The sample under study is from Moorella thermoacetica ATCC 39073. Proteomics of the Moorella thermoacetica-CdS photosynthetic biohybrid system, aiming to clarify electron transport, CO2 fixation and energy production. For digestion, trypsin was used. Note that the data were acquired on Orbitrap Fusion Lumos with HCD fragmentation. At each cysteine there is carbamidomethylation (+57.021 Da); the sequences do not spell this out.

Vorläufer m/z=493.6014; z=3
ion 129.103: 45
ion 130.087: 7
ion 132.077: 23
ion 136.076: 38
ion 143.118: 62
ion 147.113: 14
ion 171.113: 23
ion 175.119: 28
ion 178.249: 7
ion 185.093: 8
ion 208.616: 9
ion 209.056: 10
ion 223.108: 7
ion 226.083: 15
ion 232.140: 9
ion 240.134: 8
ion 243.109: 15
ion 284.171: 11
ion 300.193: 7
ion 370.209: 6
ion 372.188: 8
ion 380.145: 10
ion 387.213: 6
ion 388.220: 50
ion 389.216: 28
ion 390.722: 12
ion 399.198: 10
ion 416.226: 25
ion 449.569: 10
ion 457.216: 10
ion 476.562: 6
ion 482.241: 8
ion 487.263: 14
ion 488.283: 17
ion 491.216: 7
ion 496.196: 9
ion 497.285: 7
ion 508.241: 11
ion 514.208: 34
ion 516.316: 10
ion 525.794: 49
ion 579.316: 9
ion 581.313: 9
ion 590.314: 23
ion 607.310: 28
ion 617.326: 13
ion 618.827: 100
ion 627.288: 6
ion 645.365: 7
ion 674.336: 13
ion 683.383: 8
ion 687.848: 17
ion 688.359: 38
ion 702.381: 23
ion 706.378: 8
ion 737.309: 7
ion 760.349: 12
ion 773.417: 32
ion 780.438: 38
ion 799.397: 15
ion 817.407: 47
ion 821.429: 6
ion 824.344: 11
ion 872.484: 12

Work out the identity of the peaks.
129.103: y1-H2O | 130.087: y1-NH3 | 136.076: imm(Y) | 147.113: y1 | 370.209: y4-H2O | 380.145: int TDY | 387.213: y8^2 | 388.220: y4 | 389.216: b7^2 | 482.241: b9^2 | 491.216: b4-NH3 | 508.241: b4 | 516.316: y5 | 579.316: a5 | 607.310: b5 | 702.381: y7 | 706.378: b6 | 773.417: y8 | 817.407: b8-NH3 | 872.484: y9

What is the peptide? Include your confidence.
KTDYVVAGEKPGSK, very high, 99%
Probable second peptide in the scan: NQGEGGRPPVAPGSR/3 at m/z 493.58, with 175.119: y1 | 243.109: b2 | 416.226: y4 | 487.263: y5 | 683.383: y7 | 780.438: y8